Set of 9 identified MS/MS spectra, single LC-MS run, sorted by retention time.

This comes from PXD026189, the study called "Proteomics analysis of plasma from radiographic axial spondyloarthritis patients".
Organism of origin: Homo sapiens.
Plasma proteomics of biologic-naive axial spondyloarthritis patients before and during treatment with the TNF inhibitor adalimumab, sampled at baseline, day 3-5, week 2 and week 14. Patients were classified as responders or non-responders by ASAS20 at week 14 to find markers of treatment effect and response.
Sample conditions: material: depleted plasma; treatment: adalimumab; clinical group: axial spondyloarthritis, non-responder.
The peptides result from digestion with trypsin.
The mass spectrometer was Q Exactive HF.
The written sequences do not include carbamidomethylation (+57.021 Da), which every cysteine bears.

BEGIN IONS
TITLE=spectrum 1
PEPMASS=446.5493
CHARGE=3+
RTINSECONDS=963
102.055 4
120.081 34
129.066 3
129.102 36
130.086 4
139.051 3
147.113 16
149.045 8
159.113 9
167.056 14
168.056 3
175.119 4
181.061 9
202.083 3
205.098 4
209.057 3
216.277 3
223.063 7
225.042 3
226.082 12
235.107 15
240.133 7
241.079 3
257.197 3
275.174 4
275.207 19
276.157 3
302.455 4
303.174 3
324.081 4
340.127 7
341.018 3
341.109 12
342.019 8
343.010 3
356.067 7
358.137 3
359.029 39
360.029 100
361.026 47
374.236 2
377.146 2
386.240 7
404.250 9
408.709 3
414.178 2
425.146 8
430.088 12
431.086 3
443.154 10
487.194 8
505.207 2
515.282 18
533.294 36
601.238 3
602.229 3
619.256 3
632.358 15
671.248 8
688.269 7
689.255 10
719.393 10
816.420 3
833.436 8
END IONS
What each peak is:
ion	m/z
y1 +K	147.11
y2 +K	275.21
y3 +E	404.25
y4 +E	533.29
y5 +V	632.36
y6 +S	719.39
y7 +N	833.44
b3 +QND	358.14
b4 +F	505.21
y1-H2O	129.10
y1-NH3	130.09
y2-H2O	257.20
y3-H2O	386.24
y4-H2O	515.28
y7-NH3^2	408.71
b2-NH3	226.08
b3-H2O	340.13
b3-NH3	341.11
b4-H2O	487.19
b5-H2O	601.24
b6-H2O	688.27
b6-NH3	689.26
internal NDF	377.15
imm(E)	102.06
imm(F)	120.08
Suggested sequence: QNDFNSVEEKK
ID confidence: 0.99
Elemental formula: C56H88N16O22 | Precursor error: +0.1 ppm | Explained intensity: 43% | Bonds covered: 8 of 10 | From protein: Complement component C7 (C7, P10643) | Protein positions: 326-336 | Precursor neutral mass: 1336.626 Da

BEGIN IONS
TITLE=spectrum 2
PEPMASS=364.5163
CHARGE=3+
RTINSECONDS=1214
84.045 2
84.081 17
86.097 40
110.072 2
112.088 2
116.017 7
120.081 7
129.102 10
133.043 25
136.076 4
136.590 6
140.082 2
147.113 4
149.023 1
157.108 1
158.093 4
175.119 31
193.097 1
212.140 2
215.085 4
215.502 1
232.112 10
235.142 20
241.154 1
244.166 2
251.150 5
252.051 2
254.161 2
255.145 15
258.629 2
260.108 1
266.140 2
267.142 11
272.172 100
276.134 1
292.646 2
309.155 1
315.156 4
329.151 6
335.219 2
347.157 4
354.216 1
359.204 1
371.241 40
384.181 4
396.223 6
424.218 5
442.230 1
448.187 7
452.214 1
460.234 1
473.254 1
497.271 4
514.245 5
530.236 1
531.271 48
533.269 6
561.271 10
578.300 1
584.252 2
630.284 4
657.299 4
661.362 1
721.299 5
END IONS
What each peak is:
ion	m/z
y1 +R	175.12
y2 +P	272.17
y2^2	136.59
y3 +V	371.24
y4 +C	531.27
y4^2	266.14
b2 +M[Oxidation]K	276.13
b4 +DG	448.19
b5 +L	561.27
b6 +C	721.30
y1-H2O	157.11
y1-NH3	158.09
y2-H2O	254.16
y2-NH3	255.15
y3-NH3	354.22
y4-NH3	514.25
b2-CH4SO	212.14
b5-CH4SO	497.27
b6-CH4SO	657.30
internal CV-CO	232.11
internal CV	260.11
imm(K-NH3)	84.08
imm(L/I)	86.10
imm(R-NH3)	112.09
imm(C(cam))	133.04
Suggested sequence: M[Oxidation]KDGLCVPR
ID confidence: 0.99
Elemental formula: C44H78N14O14S2 | Precursor error: +0.7 ppm | Explained intensity: 72% | Bonds covered: 6 of 8 | From protein: Apolipoprotein M (APOM, O95445) | Protein positions: 90-98 | Precursor neutral mass: 1090.527 Da

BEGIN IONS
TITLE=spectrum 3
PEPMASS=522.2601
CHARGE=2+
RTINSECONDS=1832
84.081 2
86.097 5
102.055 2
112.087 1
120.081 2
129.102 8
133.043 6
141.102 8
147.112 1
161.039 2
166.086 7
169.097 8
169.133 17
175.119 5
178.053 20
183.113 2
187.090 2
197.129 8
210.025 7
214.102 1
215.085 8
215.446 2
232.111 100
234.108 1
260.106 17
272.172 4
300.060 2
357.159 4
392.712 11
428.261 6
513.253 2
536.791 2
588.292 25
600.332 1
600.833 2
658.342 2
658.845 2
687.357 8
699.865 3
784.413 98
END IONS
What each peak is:
ion	m/z
y1 +R	175.12
y2 +P	272.17
y4 +GV	428.26
y5 +C	588.29
y6 +V	687.36
y7 +P	784.41
y7^2	392.71
b2 +CV	260.11
b3 +P	357.16
a1	133.04
a2	232.11
p-H2O^2	513.25
internal VP-CO	169.13
internal VP	197.13
imm(R-NH3)	112.09
Suggested sequence: CVPVCGVPR
ID confidence: 0.99
Elemental formula: C43H74N14O12S2 | Precursor error: +0.4 ppm | Explained intensity: 75% | Bonds covered: 6 of 8 | From protein: Complement C1s subcomponent (C1S, P09871) | Protein positions: 421-429 | Precursor neutral mass: 1042.506 Da

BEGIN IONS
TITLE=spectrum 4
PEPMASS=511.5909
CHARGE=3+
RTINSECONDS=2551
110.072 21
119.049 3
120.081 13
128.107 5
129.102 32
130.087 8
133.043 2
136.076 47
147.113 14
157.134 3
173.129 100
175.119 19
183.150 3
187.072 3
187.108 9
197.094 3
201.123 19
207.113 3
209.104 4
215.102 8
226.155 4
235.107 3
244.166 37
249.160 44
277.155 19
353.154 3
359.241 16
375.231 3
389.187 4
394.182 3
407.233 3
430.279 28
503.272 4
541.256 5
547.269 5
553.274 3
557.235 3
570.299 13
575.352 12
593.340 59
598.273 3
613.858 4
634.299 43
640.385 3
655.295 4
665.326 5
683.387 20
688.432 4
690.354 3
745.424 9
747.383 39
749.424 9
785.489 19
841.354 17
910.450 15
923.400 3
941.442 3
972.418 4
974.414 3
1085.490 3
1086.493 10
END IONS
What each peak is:
ion	m/z
y1 +R	175.12
y3 +IA	359.24
y4 +A	430.28
y5 +Y	593.34
y7 +GV	749.42
y11^2	570.30
b2 +AH	209.10
b4 +NA	394.18
b5 +F	541.26
b6 +G	598.27
b7 +G	655.30
b9 +EG	841.35
b10-NH3	923.40
b11-H2O	1085.49
imm(H)	110.07
imm(F)	120.08
imm(Y)	136.08
Suggested sequence: AHNAFGGEGVYAIAR
ID confidence: 0.99
Elemental formula: C68H101N21O20 | Precursor error: -1.5 ppm | Explained intensity: 33% | Bonds covered: 11 of 14 | From protein: Proprotein convertase subtilisin/kexin type 9 (PCSK9, Q8NBP7) | Protein positions: 511-525 | Precursor neutral mass: 1531.751 Da

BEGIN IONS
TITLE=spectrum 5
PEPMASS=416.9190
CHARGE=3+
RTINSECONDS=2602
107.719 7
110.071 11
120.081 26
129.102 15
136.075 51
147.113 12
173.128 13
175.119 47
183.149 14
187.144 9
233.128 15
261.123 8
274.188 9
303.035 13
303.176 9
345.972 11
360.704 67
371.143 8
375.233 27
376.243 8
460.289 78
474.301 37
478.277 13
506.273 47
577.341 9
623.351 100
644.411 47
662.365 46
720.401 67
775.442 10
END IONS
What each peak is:
ion	m/z
y1 +R	175.12
y2 +V	274.19
y3 +T	375.23
y4 +V	474.30
y6 +GL	644.41
b4	506.27
b5^2 +V	303.18
b6 +G	662.37
b7 +L	775.44
b2-NH3^2	120.08
a4	478.28
imm(Y)	136.08
Suggested sequence: RVSYVGLVTVR
ID confidence: 0.99
Elemental formula: C56H97N17O15 | Precursor error: +0.1 ppm | Explained intensity: 44% | Bonds covered: 7 of 10 | From protein: IgGFc-binding protein (FCGBP, Q9Y6R7) | Protein positions: 524-534 | Precursor neutral mass: 1247.735 Da

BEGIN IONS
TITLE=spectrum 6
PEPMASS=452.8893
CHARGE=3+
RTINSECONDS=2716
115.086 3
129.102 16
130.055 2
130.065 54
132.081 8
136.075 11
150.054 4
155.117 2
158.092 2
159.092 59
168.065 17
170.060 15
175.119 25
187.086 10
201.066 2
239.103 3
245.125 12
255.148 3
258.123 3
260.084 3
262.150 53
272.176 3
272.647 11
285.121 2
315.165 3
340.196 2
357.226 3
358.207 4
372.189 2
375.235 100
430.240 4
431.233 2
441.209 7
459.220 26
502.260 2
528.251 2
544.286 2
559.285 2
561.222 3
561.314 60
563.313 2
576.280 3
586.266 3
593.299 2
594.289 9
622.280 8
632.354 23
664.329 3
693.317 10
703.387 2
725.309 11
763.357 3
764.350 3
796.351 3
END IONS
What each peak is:
ion	m/z
y1 +R	175.12
y2 +S	262.15
y3 +L	375.24
y1-NH3	158.09
y2-NH3	245.13
y3-H2O	357.23
y3-NH3	358.21
y7-NH3	796.35
Suggested sequence: RCARHGEDLSR
ID confidence: 0.90
Elemental formula: C52H89N23O18S | Precursor error: -1.2 ppm | Explained intensity: 32% | Bonds covered: 3 of 10 | From protein: E3 ubiquitin-protein ligase TRIM58 (TRIM58, Q8NG06) | Protein positions: 95-105 | Precursor neutral mass: 1355.646 Da

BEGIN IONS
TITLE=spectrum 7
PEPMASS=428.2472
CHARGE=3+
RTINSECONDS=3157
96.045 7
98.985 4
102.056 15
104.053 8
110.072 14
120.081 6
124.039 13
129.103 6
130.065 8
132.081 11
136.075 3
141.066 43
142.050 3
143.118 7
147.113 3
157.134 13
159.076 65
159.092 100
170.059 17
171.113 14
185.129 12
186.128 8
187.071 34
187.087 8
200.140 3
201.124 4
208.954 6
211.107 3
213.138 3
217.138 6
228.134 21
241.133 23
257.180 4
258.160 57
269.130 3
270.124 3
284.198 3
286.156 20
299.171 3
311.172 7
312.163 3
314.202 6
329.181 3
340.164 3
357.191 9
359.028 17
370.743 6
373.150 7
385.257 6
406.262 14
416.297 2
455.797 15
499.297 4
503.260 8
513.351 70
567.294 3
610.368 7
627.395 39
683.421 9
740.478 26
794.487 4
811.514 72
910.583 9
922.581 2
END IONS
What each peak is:
ion	m/z
y1 +K	147.11
y3 +LR	416.30
y4 +P	513.35
y4^2	257.18
y5 +N	627.40
y5^2	314.20
y6 +L	740.48
y6^2	370.74
y7 +A	811.51
y7^2	406.26
y8 +V	910.58
y8^2	455.80
b2 +GE	187.07
b3 +W	373.15
y1-H2O	129.10
y3-NH3^2	200.14
y5-NH3	610.37
y7-NH3	794.49
a2	159.08
internal VA-CO	143.12
internal AL-CO	157.13
internal VA	171.11
internal AL	185.13
internal LN	228.13
internal WV-CO	258.16
internal VAL	284.20
internal WV	286.16
internal ALN	299.17
internal WVA	357.19
imm(E)	102.06
imm(W)	159.09
Suggested sequence: GEWVALNPLRK
ID confidence: 0.99
Elemental formula: C59H95N17O15 | Precursor error: +0.3 ppm | Explained intensity: 71% | Bonds covered: 8 of 10 | From protein: Complement factor H (CFH, P08603) | Protein positions: 69-79 | Precursor neutral mass: 1281.720 Da

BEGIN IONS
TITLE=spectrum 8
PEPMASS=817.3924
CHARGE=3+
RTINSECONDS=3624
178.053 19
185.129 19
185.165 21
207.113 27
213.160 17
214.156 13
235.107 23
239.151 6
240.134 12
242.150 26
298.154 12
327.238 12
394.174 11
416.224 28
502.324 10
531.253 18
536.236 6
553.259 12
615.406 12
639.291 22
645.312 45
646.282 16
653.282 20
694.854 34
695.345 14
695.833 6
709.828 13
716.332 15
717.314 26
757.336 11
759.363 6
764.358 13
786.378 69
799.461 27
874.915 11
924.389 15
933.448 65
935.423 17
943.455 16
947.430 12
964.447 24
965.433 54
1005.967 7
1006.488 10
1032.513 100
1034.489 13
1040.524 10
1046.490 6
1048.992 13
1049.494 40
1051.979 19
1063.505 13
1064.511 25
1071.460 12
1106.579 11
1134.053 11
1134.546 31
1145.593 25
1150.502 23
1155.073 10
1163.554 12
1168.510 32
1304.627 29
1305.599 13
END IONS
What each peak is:
ion	m/z
y6	786.38
y7 +F	933.45
y8 +V	1032.51
y9 +I	1145.59
y17^2	1051.98
b2 +AY	235.11
b10	1168.51
b11^2 +H	653.28
b12^2 +I	709.83
b13^2 +V	759.36
b17^2	1006.49
b8-H2O	935.42
b10-H2O	1150.50
a2	207.11
Suggested sequence: AYISMHSYSQHIVFPYSYTR
ID confidence: 0.90
Elemental formula: C114H160N28O31S | Precursor error: +1.2 ppm | Explained intensity: 34% | Bonds covered: 8 of 19 | From protein: Carboxypeptidase B2 (CPB2, Q96IY4) | Protein positions: 305-324 | Precursor neutral mass: 2449.155 Da

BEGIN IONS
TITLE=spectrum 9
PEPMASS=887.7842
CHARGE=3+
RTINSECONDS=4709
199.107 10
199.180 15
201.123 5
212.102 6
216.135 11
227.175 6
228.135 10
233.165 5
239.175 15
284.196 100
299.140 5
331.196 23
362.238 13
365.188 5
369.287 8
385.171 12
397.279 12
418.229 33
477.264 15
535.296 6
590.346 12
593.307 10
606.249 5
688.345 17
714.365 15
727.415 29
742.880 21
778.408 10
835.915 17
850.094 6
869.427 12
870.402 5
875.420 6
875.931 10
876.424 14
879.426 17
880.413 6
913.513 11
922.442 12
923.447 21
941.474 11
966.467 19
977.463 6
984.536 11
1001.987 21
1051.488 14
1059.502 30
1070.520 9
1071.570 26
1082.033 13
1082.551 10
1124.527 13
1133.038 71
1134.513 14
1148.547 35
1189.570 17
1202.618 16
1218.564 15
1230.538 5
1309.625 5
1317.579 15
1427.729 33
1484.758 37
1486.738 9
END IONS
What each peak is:
ion	m/z
y3 +SKK	362.24
y4 +D	477.26
y5 +L	590.35
y6 +H	727.42
y8 +SV	913.51
y9 +A	984.54
y10 +S	1071.57
y11 +M	1202.62
y13 +PQ	1427.73
y13^2	714.37
y14 +G	1484.76
y14^2	742.88
y15^2 +W	835.92
y16^2 +S	879.43
y18^2 +SS	966.47
y19^2 +A	1001.99
y20^2 +D	1059.50
y21^2 +F	1133.04
y22^2 +I	1189.57
b3 +GLL	284.20
b4 +I	397.28
y11-NH3^2	593.31
y21-NH3^2	1124.53
a4	369.29
internal LL-CO	199.18
internal SK	216.14
internal LL	227.18
Suggested sequence: GLLIFDASSSWGPQMSASVHLDSKK
ID confidence: 0.99
Elemental formula: C118H185N31O37S | Precursor error: +1.5 ppm | Explained intensity: 59% | Bonds covered: 17 of 24 | From protein: Apolipoprotein B-100 (APOB, P04114) | Protein positions: 1451-1475 | Precursor neutral mass: 2660.331 Da